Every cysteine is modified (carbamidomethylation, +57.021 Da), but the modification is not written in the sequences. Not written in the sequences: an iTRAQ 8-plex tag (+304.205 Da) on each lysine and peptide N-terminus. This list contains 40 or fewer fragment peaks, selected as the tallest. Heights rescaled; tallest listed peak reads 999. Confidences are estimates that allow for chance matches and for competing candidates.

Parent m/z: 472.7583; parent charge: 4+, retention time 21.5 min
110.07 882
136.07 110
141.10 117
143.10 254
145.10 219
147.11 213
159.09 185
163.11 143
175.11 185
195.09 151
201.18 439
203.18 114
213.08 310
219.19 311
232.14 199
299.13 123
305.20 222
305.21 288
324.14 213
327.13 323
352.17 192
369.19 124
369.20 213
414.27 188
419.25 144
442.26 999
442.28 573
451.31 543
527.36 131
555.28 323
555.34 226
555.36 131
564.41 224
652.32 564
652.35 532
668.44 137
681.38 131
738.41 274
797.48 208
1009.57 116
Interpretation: HLLEPDNLPWHGR (99%)
Molecular formula: C79[13C]7H130N25[15N]O22 | Precursor mass error: -0.9 ppm | Matched intensity: 27% | Cleavages seen: 9 of 12 | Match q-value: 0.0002 | Observed mass: 1887.004 Da | Stretches of unproven order: P5-D6, N7-L8, G12-R13
Matched peaks:
ion	m/z
y2	232.14
y3-17	352.17
y3	369.20
a1	414.27
b1	442.28
a2	527.36
y4	555.28
b2	555.36
y5	652.32
b3	668.44
b4	797.48
b6	1009.57

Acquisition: The sample comes from Arachis hypogaea. Conditions of this sample: run type: fraction series; material: shell; extract: high-pH reversed-phase peptide fraction; itraq channels: mixed treatment conditions. Cleaved with trypsin. Recorded on TripleTOF 5600.